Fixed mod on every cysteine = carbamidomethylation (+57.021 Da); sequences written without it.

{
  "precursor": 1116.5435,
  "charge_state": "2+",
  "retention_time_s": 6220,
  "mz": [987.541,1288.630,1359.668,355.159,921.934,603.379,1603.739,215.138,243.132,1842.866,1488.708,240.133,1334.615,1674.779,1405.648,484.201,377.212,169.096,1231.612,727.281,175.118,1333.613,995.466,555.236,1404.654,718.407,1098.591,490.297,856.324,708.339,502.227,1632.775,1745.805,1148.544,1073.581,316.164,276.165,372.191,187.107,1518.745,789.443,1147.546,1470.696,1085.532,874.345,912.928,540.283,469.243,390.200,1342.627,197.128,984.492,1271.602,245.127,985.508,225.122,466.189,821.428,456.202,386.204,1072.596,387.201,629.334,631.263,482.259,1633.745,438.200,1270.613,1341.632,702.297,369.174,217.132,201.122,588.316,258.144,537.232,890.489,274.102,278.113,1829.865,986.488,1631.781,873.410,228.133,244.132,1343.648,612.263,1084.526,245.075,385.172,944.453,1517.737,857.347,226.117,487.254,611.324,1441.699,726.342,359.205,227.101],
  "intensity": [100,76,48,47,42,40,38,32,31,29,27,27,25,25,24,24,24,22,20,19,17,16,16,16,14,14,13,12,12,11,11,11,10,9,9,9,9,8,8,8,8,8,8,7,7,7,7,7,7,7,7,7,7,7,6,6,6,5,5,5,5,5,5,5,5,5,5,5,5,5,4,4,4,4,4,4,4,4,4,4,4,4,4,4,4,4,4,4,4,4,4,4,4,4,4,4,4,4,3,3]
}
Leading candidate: EIFPAADEAGDEPTADLLTTR
Assignment confidence: 90%
Other possibilities: none
Modified residues: none
Share of listed intensity explained: 69%
Cleavages seen: 18 of 20
Observed mass: 2231.072 Da
Order not fixed by the main ion series: E1-I2, D11-E12
Fragment assignments: y1 (175.118), y2 (276.165), y3 (377.212), y4 (490.297), y5 (603.379), y6 (718.407), y7 (789.443), y8 (890.489), y9 (987.541), y11 (1231.612), y12 (1288.630), y13 (1359.668), y14 (1488.708), y15 (1603.739), y16 (1674.779), y17 (1745.805), y18 (1842.866), y18^2 (921.934), y19^2 (995.466), b2 (243.132), b3 (390.200), b4 (487.254), y3-18 (359.205), y12-18 (1270.613), y12-17 (1271.602), y14-18 (1470.696), y18-18^2 (912.928), b2-18 (225.122), b3-18 (372.191), b4-18 (469.243), b5-18 (540.283), b7-18 (726.342), a2 (215.138), internal-PA (169.096), internal-FP-28 (217.132), internal-EP (227.101), internal-PAA (240.133), internal-DE (245.075), internal-FP (245.127), internal-FPA (316.164), internal-PAAD (355.159), internal-PTAD (385.172), internal-FPAA (387.201), internal-PAADE (484.201), internal-PAADEA (555.236)

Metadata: The enzyme used for digestion was trypsin. Data were collected with HCD fragmentation on Q Exactive Plus.